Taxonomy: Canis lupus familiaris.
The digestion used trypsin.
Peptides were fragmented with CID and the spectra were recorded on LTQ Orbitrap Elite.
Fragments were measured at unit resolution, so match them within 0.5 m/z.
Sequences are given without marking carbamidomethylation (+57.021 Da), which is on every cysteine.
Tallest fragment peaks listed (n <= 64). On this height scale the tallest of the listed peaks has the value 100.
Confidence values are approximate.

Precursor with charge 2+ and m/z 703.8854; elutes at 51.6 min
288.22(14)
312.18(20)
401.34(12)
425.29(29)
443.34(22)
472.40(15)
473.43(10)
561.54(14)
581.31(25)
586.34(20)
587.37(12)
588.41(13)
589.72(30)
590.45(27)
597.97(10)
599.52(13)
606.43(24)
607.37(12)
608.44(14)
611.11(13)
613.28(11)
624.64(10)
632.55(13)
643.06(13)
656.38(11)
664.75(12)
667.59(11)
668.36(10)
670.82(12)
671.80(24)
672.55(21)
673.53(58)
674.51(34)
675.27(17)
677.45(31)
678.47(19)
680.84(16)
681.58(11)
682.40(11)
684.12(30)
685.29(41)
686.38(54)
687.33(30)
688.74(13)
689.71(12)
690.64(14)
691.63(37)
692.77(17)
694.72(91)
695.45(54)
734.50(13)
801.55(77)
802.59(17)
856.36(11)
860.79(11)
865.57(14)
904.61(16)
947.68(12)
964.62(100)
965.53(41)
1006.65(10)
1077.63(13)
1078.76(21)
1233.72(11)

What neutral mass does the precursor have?
1405.756 Da = 2 × (m/z − 1.00728).

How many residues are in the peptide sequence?
It has 12 residues.

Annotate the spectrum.
y2 288.22 | y3 401.34 | y4 472.40 | y5 586.34 | y6 673.53 | y7 801.55 | y8 964.62 | y9 1077.63 | y10^2+ 589.72 | b4 443.34 | b5 606.43 | b6 734.50 | b9 1006.65 | b3-H2O 312.18 | b4-H2O 425.29 | b5-H2O 588.41 | precursor-H2O^2+ 694.72 | b5 isotope 607.37 | y7 isotope 802.59 | y8 isotope 965.53

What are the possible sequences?
DLTLYQSNAILR (firm, 99%)

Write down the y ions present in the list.
y2, y3, y4, y5, y6, y7, y8, y9 and y10.